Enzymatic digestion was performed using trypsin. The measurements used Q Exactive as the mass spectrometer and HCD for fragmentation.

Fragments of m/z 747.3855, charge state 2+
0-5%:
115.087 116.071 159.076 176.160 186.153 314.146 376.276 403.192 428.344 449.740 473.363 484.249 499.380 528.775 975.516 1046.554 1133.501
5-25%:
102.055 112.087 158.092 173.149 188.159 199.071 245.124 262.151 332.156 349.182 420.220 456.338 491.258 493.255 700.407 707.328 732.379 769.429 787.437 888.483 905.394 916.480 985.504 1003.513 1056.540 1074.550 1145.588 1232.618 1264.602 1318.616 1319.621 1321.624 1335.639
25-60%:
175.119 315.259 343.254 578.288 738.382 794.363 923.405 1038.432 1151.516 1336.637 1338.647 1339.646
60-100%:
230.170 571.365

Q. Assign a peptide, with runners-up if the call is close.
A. [+229.1629]-LLDESESAASSR
Confidence: 0.99

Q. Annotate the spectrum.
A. 102.06 immonium E; 112.09 immonium R-NH3; 158.09 y1-NH3; 159.08 internal SA; 175.12 y1; 230.17 intact tag; 245.12 y2-NH3; 262.15 y2; 315.26 a1; 332.16 y3-NH3; 343.25 b1; 349.18 y3; 403.19 y4-NH3; 420.22 y4; 428.34 a2; 456.34 b2; 491.26 y5; 571.37 b3; 578.29 y6; 700.41 b4; 707.33 y7; 738.38 precursor-H2O^2; 769.43 b5-H2O; 787.44 b5; 794.36 y8; 888.48 a6; 905.39 y9-H2O; 916.48 b6; 923.41 y9; 975.52 a7; 985.50 b7-H2O; 1003.51 b7; 1038.43 y10; 1046.55 a8; 1056.54 b8-H2O; 1074.55 b8; 1133.50 y11-H2O; 1145.59 b9; 1151.52 y11; 1232.62 b10